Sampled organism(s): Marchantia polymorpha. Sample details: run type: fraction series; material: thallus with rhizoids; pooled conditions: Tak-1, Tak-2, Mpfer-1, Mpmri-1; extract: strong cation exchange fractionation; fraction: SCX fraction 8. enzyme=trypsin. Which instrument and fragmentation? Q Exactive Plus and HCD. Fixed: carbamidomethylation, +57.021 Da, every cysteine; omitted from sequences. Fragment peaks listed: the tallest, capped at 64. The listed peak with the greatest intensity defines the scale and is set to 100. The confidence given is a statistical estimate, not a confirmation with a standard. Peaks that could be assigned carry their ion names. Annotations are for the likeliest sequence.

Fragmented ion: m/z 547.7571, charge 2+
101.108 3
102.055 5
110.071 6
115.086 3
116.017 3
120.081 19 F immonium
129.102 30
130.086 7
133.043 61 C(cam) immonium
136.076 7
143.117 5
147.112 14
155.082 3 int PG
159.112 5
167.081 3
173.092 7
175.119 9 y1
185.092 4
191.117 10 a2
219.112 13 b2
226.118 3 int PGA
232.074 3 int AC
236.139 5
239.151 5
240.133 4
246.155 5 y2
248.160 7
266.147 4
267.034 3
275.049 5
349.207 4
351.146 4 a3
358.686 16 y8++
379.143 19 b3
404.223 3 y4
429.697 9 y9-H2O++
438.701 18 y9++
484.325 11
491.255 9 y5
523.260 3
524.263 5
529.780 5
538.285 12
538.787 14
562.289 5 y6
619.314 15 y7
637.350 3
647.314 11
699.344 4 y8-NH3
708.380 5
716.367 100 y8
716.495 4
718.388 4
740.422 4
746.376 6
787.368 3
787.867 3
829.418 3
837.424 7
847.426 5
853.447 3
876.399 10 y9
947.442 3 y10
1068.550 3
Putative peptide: FACPGASASAR
Probability: 0.99
Competing matches: nothing close
PTMs: only the fixed ones
Chemical formula: C45H71N15O15S
Theoretical neutral mass: 1093.4975 Da
Precursor mass error: +2.0 ppm
Matched intensity: 58%
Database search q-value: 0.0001
Protein match: FAD-binding PCMH-type domain-containing protein (AXG93_522s1080, A0A176VUK3)
Residues: 104-114
Taxon: Marchantia polymorpha
Precursor neutral mass: 1093.500 Da
Residues whose order the peaks leave open: A8-S9